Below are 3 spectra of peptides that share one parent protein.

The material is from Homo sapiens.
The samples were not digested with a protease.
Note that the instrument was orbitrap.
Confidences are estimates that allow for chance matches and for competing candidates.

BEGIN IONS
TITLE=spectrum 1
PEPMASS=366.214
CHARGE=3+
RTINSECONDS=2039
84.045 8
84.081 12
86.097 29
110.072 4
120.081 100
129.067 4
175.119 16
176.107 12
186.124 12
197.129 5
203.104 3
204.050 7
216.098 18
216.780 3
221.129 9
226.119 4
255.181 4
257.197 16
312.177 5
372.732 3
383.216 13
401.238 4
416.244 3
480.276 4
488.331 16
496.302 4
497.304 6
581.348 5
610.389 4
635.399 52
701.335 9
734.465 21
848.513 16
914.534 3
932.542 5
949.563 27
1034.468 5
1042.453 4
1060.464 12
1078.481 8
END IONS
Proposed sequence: FTNVFGKKR - confident, 99%
Assignments: 175.119 is y1+; 488.331 is y4+; 635.399 is y5+; 734.465 is y6+; 848.513 is y7+; 949.563 is y8+; 416.244 is y7-NH3++; 221.129 is a2+; 186.124 is int. GK; 216.098 is int. TN; 257.197 is int. KK; 84.081 is immonium K-NH3; 120.081 is immonium F

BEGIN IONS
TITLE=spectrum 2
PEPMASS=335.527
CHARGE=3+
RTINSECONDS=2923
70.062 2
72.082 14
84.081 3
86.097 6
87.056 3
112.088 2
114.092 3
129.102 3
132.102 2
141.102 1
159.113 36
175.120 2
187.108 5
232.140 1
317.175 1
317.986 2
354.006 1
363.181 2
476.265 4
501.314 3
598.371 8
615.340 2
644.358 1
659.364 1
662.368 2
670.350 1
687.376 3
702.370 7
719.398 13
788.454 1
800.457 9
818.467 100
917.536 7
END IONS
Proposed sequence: SVVSRIMGR - confident, 99%
Assignments: 175.120 is y1+; 232.140 is y2+; 363.181 is y3+; 476.265 is y4+; 719.398 is y6+; 818.467 is y7+; 917.536 is y8+; 187.108 is b2+; 615.340 is y5-NH3+; 702.370 is y6-NH3+; 800.457 is y7-H2O+; 159.113 is a2+; 72.082 is immonium V; 86.097 is immonium L/I; 112.088 is immonium R-NH3

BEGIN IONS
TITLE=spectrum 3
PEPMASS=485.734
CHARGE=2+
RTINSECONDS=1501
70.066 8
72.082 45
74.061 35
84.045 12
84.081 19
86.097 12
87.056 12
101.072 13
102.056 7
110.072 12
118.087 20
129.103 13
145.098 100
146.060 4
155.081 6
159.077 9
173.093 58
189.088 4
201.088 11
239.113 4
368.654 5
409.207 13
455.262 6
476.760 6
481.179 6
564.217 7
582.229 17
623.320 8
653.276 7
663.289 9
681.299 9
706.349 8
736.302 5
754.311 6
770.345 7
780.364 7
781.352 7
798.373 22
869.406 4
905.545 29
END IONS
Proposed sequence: TANNDHTVV - confident, 99%
Assignments: 118.087 is y1+; 455.262 is y4+; 798.373 is y7+; 869.406 is y8+; 173.093 is b2+; 653.276 is b6+; 754.311 is b7+; 780.364 is y7-H2O+; 781.352 is y7-NH3+; 155.081 is b2-H2O+; 736.302 is b7-H2O+; 368.654 is b7-H2O++; 74.061 is a1+; 145.098 is a2+; 239.113 is int. HT; 481.179 is int. NNDH; 72.082 is immonium V; 87.056 is immonium N; 110.072 is immonium H

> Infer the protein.
Ankyrin repeat and KH domain-containing protein 1 (ANKHD1, Q8IWZ3).